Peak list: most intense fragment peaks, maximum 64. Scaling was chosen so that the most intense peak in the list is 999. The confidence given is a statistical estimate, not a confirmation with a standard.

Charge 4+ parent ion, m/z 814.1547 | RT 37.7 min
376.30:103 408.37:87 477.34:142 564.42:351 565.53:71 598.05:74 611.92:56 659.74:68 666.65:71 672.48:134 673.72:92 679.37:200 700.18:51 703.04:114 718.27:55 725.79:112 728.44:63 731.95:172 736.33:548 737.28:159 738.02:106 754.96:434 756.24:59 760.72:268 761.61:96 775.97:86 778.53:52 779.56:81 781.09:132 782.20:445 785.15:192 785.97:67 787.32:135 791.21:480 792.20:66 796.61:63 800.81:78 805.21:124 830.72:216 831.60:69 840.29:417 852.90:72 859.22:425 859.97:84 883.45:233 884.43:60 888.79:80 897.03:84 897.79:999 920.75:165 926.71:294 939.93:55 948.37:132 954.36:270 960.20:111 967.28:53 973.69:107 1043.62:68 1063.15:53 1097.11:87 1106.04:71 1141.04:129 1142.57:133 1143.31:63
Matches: {"[+229.1629]-LK[+229.1629]DELHHSGWNTC[+57.0215]SSC[+57.0215]FGDSTK[+229.1629]": 0.99}
Mods: a TMT 6/10/11-plex tag on the N-terminus, a TMT 6/10/11-plex tag on K2, carbamidomethylation on C13, carbamidomethylation on C16 and a TMT 6/10/11-plex tag on K22
Calculated mass: 3252.5901 Da
Error: -0.1 ppm
Matched intensity: 46%
Peaks accounted for: 376.30: y1; 477.34: y2; 564.42: y3; 679.37: y4; 736.33: y5; 883.45: y6; 1043.62: y7; 408.37: b3++; 598.05: b6++; 1106.04: b15++; 791.21: b16+++; 840.29: b17+++; 859.22: b18+++; 897.79: b19+++; 1097.11: b15-H2O++; 672.48: a2; 565.53: y3 13C; 737.28: y5 13C; 884.43: y6 13C

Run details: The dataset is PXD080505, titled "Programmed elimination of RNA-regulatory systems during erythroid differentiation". Organisms in this study: Homo sapiens and Mus musculus. Sorted reticulocytes lysed in urea, reduced/alkylated, chloroform-methanol precipitated, Trypsin/LysC digested, TMT labeled, pooled, basic pH reversed-phase fractionated (12 fractions), nanoLC on Accucore C18, Orbitrap Lumos/Ascend with FAIMS in SPS-MS3 mode. Proteins were proteolysed with trypsin. Method used for fragmentation: CID. Fragments were measured at unit resolution, so match them within 0.5 m/z.